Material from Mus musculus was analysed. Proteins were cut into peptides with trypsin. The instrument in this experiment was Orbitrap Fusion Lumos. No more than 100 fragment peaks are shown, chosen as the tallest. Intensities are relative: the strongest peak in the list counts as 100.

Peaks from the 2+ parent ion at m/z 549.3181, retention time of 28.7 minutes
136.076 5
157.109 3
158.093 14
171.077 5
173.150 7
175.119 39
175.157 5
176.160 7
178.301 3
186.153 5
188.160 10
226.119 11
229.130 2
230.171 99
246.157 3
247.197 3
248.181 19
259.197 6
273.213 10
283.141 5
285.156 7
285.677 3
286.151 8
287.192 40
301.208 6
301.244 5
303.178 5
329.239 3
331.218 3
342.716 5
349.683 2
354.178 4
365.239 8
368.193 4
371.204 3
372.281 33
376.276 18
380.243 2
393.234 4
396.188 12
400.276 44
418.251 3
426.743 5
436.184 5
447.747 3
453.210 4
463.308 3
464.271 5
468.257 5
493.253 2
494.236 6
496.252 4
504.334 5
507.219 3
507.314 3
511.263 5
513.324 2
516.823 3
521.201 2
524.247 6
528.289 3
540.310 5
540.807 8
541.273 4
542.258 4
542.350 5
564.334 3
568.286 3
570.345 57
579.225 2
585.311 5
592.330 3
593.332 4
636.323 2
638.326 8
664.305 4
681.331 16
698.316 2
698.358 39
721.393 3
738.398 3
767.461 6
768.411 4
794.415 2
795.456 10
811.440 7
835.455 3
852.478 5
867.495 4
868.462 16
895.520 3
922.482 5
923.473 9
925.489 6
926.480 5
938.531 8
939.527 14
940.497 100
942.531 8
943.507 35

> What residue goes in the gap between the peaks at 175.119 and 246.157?
That is a gap of 71.038, so it matches alanine (A) (residue mass 71.037).

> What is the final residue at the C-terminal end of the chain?
Arginine, symbol R.

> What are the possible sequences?
(+229.16)-GLP(+15.99)GPQGAR
Confidence: fairly high
Also possible: none

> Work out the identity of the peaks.
157.11 y1-H2O, 158.09 y1-NH3, 175.12 y1, 229.13 y2-NH3, 230.17 tag ion, 246.16 y2, 259.20 a1, 283.14 GPQ internal, 286.15 y3-NH3, 287.19 b1, 303.18 y3, 349.68 y7^2, 354.18 PQGA internal, 372.28 a2, 396.19 P(+15.99)GPQ internal, 400.28 b2, 453.21 P(+15.99)GPQG internal, 511.26 y5-NH3, 513.32 b3, 524.25 P(+15.99)GPQGA internal, 528.29 y5, 540.31 p-H2O^2, 540.81 p-NH3^2, 542.35 a4, 568.29 y6-NH3, 570.35 b4, 585.31 y6, 681.33 y7-NH3, 698.36 y7, 767.46 a6, 794.42 y8-NH3, 795.46 b6, 811.44 y8, 835.46 b7-NH3, 852.48 b7

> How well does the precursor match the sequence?
The calculated m/z equals 549.3169; accordingly, the error equals +2.2 ppm.

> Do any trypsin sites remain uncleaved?
No, none.